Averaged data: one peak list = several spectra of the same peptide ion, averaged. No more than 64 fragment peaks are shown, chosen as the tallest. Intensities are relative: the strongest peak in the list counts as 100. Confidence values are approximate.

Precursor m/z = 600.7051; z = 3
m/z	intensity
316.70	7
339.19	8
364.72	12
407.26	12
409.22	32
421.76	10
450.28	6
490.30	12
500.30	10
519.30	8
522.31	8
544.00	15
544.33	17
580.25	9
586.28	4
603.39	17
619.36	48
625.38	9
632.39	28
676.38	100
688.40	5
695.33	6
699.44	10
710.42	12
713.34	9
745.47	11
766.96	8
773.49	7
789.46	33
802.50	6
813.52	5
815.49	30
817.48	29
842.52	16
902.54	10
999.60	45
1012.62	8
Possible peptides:
- GLPLLGHLPLLGPLPHR: very high, 99%
Modified residues: none; Theoretical neutral mass: 1799.0934 Da; Matched intensity: 62%; Residues whose order the peaks leave open: G1-L2, L5-G6, P15-R17
Peak identities: 409.22 is y(3); 522.31 is y(4); 619.36 is y(5); 676.38 is y(6); 789.46 is y(7); 902.54 is y(8); 999.60 is y(9); 500.30 is y(9)++; 625.38 is y(11)++; 710.42 is y(13)++; 766.96 is y(14)++; 815.49 is y(15)++; 544.00 is y(15)+++; 688.40 is b(7); 544.33 is y(15)+++ iso1

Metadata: Origin (species): Zea mays. Fragment ions were generated by CID.